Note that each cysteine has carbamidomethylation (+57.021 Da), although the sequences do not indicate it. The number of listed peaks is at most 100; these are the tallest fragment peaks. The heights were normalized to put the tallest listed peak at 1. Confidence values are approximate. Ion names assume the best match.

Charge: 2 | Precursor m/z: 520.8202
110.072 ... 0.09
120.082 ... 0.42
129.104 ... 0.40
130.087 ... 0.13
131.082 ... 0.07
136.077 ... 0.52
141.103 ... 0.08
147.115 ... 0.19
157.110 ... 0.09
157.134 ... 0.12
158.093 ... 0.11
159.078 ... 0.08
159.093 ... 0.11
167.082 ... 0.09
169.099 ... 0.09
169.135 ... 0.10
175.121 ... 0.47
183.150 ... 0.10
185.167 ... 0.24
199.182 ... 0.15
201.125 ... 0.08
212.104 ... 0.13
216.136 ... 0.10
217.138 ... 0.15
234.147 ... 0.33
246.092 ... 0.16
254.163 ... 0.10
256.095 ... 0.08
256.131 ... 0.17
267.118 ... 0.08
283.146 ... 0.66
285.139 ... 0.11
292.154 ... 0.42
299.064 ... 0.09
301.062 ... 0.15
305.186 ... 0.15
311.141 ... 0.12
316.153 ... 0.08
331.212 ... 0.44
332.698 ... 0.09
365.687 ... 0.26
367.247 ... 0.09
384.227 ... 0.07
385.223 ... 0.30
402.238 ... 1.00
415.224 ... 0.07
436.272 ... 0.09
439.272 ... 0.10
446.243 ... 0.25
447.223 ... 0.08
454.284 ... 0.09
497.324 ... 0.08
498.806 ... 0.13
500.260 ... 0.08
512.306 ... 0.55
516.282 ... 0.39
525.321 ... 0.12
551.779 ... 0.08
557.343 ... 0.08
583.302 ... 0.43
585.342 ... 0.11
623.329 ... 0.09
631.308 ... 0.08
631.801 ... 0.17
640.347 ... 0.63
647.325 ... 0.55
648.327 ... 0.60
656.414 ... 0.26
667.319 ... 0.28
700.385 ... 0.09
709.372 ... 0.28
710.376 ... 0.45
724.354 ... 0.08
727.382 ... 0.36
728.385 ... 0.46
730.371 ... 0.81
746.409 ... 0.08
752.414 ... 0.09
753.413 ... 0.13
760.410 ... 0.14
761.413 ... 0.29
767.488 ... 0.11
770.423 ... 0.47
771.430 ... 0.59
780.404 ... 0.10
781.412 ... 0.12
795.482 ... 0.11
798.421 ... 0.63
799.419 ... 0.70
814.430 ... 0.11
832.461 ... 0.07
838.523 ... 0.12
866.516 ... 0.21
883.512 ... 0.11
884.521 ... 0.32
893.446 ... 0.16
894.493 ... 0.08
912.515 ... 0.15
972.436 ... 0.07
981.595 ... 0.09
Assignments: y1 +R (175.121), y5 (557.343), y6 +V (656.414), y7 +N[+0.9840] (771.430), y8 +L (884.521), b3 +RLN[+0.9840] (385.223), b5 +VT (585.342), b7 +PL (795.482), b8 +A (866.516), y1-18 (157.110), y1-17 (158.093), y4-17 (439.272), b6-18(2+) (332.698), a7 (767.488), a8 (838.523), parent-17(2+) (512.306)
Top candidate: RLN[+0.9840]VTPLAR
Match confidence: very high, 99%
Close rivals: none
Mods: deamidation on N3
Chemical formula: C45H81N15O13
Calculated mass: 1039.6138 Da
Precursor error: +11.5 ppm
Explained intensity: 16%
Bond coverage: 7 of 8
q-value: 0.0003
Protein: Acetyl-CoA acetyltransferase, mitochondrial (ACAT1, P24752)
Protein positions: 303-311
Taxon: Homo sapiens
Neutral mass: 1039.626 Da

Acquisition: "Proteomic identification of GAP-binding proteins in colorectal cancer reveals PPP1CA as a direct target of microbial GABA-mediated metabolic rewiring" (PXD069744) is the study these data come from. Taxon: Homo sapiens. The sample: strain: RKO; material: cell lysate; health: colorectal cancer; treatment: vehicle (DMSO). Protease: trypsin. The measurements used Orbitrap Fusion Lumos as the mass spectrometer and HCD for fragmentation.